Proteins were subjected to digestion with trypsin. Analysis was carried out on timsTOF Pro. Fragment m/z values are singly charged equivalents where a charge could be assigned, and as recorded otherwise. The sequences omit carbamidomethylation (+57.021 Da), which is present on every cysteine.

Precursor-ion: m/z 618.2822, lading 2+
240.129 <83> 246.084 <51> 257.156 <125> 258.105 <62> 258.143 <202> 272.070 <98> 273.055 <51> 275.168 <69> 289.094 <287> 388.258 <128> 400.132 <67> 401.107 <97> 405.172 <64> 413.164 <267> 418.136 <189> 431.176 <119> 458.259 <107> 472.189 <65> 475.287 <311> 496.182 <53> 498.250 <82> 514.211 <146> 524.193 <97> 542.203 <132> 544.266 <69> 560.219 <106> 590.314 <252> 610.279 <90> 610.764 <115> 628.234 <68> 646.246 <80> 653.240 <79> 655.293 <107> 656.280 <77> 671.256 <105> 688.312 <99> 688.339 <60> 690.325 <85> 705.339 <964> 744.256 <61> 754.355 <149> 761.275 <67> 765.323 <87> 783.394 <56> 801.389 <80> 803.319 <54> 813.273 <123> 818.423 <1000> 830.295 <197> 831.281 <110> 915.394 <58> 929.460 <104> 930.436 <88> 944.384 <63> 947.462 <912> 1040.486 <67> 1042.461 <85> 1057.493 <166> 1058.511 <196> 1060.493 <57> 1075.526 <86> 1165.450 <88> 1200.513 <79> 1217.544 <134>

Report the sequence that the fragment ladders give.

The precursor m/z of 618.2822 at charge 2+ translates to a neutral mass of 1234.550 Da.

Reading the y ions from the C-terminus, with water plus a proton (19.018) as the start:
y2 275.168: +256.150 = maybe K + Q; order not shown
y3 388.258: +113.090 = L/I
y4 475.287: +87.029 = S
y5 590.314: +115.027 = D
y6 705.339: +115.025 = D
y7 818.423: +113.084 = L/I
y8 947.462: +129.039 = E
y9 1075.526: +128.064 = Q
MH+ exceeds the last y ion by 160.03, corresponding to C(+57.02)

b series from the N-terminal end, starting value H+ (1.007):
b2 289.094: +288.087 = maybe C(+57.02) + Q; order not shown
b3 418.136: +129.042 = E
b5 646.246: +228.110 = maybe D + L/I, or E + V, or M + P; order not shown
b6 761.275: +115.029 = D

Partial sequence: CQELDDSL[gap 256.150]. L = Leu or Ile.

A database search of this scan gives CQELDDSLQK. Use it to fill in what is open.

256.150 = QK (calculated 256.154)
Whole peptide: calculated 1234.550 Da, measured 1234.550.

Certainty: 99%
Assigned peaks: 275.168 = y2 | 388.258 = y3 | 475.287 = y4 | 590.314 = y5 | 705.339 = y6 | 818.423 = y7 | 947.462 = y8 | 1075.526 = y9 | 289.094 = b2 | 418.136 = b3 | 646.246 = b5 | 761.275 = b6 | 258.143 = y2-NH3 | 458.259 = y4-NH3 | 688.312 = y6-NH3 | 801.389 = y7-NH3 | 929.460 = y8-H2O | 930.436 = y8-NH3 | 1058.511 = y9-NH3 | 272.070 = b2-NH3 | 400.132 = b3-H2O | 401.107 = b3-NH3 | 628.234 = b5-H2O | 744.256 = b6-NH3 | 830.295 = b7-H2O | 831.281 = b7-NH3 | 431.176 = internal LDDS